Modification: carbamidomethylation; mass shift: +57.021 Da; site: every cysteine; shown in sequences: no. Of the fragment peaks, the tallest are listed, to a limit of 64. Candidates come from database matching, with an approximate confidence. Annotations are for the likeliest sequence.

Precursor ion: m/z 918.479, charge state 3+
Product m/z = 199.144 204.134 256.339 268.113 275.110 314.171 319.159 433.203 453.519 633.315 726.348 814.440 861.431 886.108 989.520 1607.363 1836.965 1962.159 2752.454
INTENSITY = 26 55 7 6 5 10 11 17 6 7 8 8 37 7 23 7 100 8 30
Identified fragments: y2 +GK = 204.134, y3 +D = 319.159, y4 +N = 433.203, y6 +SI = 633.315, y8 +DL = 861.431, y9 +K = 989.520, b2 +VV = 199.144, b3 +D = 314.171
Top hit: VVDPELHKDIVSMGMIKDLSINDGK, strong
Modified residues: none | Monoisotopic mass: 2752.4139 Da | Share of listed intensity explained: 49% | Protein match: Iron-sulfur cluster carrier protein (NVIE_003770, A0A060HCV6) | Protein positions: 14-38 | Protein's organism: Nitrososphaera viennensis | Stretches of unproven order: P4-I16, D18-L19, S20-I21, G24-K25

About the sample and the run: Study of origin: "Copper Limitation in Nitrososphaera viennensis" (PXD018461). Taxon: Nitrososphaera viennensis EN76. Recorded for this sample: strain: EN76; material: cells; treatment: copper limitation (TETA chelator); time: 13 days; extract: TRIzol protein extract. Digestion protease: trypsin. Mass spectrometer used: Q Exactive Plus. Note that fragments of known charge are reported as if singly charged.